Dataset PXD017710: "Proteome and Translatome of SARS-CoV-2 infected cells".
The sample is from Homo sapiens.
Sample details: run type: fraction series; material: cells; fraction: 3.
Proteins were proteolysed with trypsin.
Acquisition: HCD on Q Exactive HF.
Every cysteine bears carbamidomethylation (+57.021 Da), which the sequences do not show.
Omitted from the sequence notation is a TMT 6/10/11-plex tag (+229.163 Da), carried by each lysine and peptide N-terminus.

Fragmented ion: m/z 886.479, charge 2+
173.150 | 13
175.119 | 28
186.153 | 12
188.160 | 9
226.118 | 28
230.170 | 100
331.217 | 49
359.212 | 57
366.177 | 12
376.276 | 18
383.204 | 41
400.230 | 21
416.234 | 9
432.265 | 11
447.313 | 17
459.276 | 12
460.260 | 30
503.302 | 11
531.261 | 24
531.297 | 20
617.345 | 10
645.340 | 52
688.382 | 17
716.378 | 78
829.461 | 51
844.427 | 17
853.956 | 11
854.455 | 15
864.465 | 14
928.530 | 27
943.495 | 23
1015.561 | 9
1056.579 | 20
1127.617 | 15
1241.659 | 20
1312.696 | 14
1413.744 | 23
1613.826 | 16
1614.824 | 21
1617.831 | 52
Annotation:
- y1, 175.119
- int(PQ), 226.118
- intact tag, 230.170
- a1, 331.217
- b1, 359.212
- y3-NH3, 383.204
- y3, 400.230
- a2, 432.265
- b2, 460.260
- a3, 503.302
- b3, 531.297
- a4, 617.345
- b4, 645.340
- a5, 688.382
- b5, 716.378
- b6, 829.461
- y7, 844.427
- b7, 928.530
- y8, 943.495
- b8, 1015.561
- y9, 1056.579
- y10, 1127.617
- y11, 1241.659
- y12, 1312.696
- y13, 1413.744
Peptide: ETANAIVSQQTPQR (99%)
Chemical formula: C71[13C]4H127N22[15N]O26; Theoretical neutral mass: 1770.9427 Da; Share of listed intensity explained: 75%; Bond coverage: 10 of 13; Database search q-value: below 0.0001; Neutral mass: 1770.943 Da